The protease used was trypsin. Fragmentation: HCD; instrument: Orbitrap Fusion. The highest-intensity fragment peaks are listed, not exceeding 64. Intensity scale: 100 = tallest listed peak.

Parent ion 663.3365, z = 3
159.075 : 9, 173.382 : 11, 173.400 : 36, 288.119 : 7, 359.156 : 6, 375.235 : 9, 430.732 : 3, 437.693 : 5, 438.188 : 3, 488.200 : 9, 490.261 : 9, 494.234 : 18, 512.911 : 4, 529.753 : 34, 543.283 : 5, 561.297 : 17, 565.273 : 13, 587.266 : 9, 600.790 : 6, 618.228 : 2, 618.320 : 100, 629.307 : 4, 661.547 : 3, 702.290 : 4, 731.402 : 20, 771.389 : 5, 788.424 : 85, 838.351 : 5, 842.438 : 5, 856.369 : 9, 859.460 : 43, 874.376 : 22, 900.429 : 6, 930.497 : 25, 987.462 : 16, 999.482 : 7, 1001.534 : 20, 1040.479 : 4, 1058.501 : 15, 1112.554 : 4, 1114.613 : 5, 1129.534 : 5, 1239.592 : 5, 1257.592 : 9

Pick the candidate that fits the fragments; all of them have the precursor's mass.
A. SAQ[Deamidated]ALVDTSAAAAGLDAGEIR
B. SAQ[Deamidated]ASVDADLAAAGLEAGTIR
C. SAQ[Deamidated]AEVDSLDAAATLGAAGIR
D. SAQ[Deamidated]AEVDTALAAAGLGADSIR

SAQ[Deamidated]AEVDTALAAAGLGADSIR, labeled D. Matched b and y ions stand at 3 for A, 3 for B, 6 for C and 21 for D.

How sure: 98%
Peak identities: 159.075 = b2, 288.119 = b3, 359.156 = b4, 375.235 = y3, 488.200 = b5, 490.261 = y4, 543.283 = y5-18, 561.297 = y5, 587.266 = b6, 618.320 = y6, 702.290 = b7, 731.402 = y7, 771.389 = y8-17, 788.424 = y8, 842.438 = y9-17, 856.369 = b9-18, 859.460 = y9, 874.376 = b9, 930.497 = y10, 987.462 = b10, 1001.534 = y11, 1040.479 = b11-18, 1058.501 = b11, 1114.613 = y12, 1129.534 = b12, 1239.592 = b14-18, 1257.592 = b14